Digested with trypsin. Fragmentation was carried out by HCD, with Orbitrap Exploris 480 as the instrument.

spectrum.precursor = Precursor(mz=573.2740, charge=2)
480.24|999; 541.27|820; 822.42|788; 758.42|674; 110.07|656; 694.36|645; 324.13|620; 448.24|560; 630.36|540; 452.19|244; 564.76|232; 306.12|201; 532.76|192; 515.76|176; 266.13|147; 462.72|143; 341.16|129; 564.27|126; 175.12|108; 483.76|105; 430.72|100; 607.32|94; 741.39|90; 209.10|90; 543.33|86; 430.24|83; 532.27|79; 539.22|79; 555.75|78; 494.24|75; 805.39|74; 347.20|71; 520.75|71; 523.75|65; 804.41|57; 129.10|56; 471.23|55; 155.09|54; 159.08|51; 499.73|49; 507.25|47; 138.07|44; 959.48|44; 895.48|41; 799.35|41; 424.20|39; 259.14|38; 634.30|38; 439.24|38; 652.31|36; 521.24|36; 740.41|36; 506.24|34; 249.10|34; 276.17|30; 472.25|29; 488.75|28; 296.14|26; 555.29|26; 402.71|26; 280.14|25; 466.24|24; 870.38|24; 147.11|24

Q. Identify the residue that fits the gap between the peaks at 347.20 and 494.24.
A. The difference is 147.04, which corresponds to methionine (M) with oxidation, residue mass 147.04.

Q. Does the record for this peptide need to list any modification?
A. Yes, as follows: oxidation on M7.

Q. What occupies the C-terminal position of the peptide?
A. It is arginine (R).

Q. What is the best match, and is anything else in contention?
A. DAHQSLM(+15.99)ATR (very strong)

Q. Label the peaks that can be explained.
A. 175.12 (y1+); 276.17 (y2+); 347.20 (y3+); 494.24 (y4+); 607.32 (y5+); 694.36 (y6+); 822.42 (y7+); 959.48 (y8+); 480.24 (y8++); 515.76 (y9++); 324.13 (b3+); 452.19 (b4+); 539.22 (b5+); 652.31 (b6+); 870.38 (b8+); 259.14 (y2-NH3+); 430.24 (y4-CH4SO+); 543.33 (y5-CH4SO+); 630.36 (y6-CH4SO+); 758.42 (y7-CH4SO+); 804.41 (y7-H2O+); 805.39 (y7-NH3+); 402.71 (y7-H2O++); 895.48 (y8-CH4SO+); 448.24 (y8-CH4SO++); 471.23 (y8-H2O++); 483.76 (y9-CH4SO++); 507.25 (y9-NH3++); 306.12 (b3-H2O+); 634.30 (b6-H2O+); 159.08 (a2+); 296.14 (a3+); 424.20 (a4+); 541.27 (parent-CH4SO++); 564.27 (parent-H2O++); 564.76 (parent-NH3++); 209.10 (internal AH); 266.13 (internal HQ); 466.24 (internal HQSL); 110.07 (imm(H))